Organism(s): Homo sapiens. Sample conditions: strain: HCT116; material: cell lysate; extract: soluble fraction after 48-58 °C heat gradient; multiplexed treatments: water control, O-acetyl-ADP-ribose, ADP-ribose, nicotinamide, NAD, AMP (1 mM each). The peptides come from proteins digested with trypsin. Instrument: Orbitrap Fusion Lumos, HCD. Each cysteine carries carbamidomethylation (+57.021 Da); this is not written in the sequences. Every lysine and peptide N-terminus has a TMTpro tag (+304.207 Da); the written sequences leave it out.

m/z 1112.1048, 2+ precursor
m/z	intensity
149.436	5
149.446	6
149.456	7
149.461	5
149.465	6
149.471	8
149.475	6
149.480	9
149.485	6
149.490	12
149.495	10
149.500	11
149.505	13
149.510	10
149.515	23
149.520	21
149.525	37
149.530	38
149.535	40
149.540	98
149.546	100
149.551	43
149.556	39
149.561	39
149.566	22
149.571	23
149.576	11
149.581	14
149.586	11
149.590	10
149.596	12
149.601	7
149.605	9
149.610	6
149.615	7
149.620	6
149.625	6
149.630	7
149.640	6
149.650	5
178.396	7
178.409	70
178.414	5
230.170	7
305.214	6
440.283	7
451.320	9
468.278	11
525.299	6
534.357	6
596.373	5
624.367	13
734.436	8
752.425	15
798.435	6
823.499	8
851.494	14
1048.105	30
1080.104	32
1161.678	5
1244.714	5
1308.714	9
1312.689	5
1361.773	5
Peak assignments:
- 451.320: y1 +K
- 798.435: y4 +AEM(ox)
- 468.278: b1 +Y
- 525.299: b2 +G
- 624.367: b3 +V
- 752.425: b4 +Q
- 851.494: b5 +V
- 1312.689: b10
- 534.357: y2-CH4SO
- 734.436: y4-CH4SO
- 1161.678: y9-CH4SO
- 1308.714: y10-CH4SO
- 1361.773: b11-CH4SO
- 440.283: a1
- 596.373: a3
- 823.499: a5
- 1080.104: prec-CH4SO(2+)
- 305.214: whole tag
Potential peptides: {"YGVQVM(ox)GSGLLAEM(ox)K": "90%"}
Molecular formula: C85[13C]14H165N19[15N]4O29S2; Bond coverage: 8 of 14; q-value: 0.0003; From protein: F-actin-uncapping protein LRRC16A (CARMIL1, Q5VZK9); Taxon: Homo sapiens; Neutral mass: 2222.195 Da; Order not shown by the fragments: M6-L10, A12-M14